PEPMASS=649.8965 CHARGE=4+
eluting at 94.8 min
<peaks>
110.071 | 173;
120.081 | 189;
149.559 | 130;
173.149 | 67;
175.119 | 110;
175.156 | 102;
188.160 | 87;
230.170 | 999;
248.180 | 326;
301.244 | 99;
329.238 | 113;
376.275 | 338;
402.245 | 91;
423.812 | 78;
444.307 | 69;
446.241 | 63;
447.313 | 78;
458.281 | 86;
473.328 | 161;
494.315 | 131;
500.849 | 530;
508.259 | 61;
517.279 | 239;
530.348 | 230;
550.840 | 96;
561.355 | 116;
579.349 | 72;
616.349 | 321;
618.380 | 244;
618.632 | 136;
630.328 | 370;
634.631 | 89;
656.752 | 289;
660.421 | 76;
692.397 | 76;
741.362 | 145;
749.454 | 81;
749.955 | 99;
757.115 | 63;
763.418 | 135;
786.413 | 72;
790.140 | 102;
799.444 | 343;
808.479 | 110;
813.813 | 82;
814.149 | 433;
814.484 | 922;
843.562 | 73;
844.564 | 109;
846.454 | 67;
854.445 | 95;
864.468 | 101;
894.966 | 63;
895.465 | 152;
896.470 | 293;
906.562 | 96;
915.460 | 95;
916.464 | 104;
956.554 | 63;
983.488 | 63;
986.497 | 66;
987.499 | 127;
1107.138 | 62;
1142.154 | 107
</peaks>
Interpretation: [+229.1629]-VEGDLK[+229.1629]GPEVNLK[+229.1629]GPK[+229.1629] [probable, 90%]
PTMs: a TMT 6/10/11-plex tag on the N-terminus, a TMT 6/10/11-plex tag on K6, a TMT 6/10/11-plex tag on K13 and a TMT 6/10/11-plex tag on K16
Elemental formula: C106[13C]16H206N24[15N]4O32
Error: -7.8 ppm
Intensity explained: 30%
Labelled peaks: 376.275 -> y1+; 473.328 -> y2+; 530.348 -> y3+; 444.307 -> y4++; 500.849 -> y5++; 329.238 -> b1+; 458.281 -> b2+; 630.328 -> b4+; 550.840 -> b6++; 579.349 -> b7++; 692.397 -> b9++; 301.244 -> a1+; 230.170 -> cleaved tag
Apparently also in the isolation window: [+229.1629]-LQDAEEAVEAVNAK[+229.1629], 3+, precursor 649.03. Ions: 447.313 -> y2+; 561.355 -> y3+; 660.421 -> y4+; 786.413 -> b5+; 915.460 -> b6+; 986.497 -> b7+

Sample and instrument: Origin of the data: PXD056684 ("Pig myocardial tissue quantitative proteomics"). Sample organism: Sus scrofa domesticus. Recorded for this sample: strain: Large White; material: myocardial tissue. For digestion, trypsin was used. Setup: Orbitrap Fusion, HCD.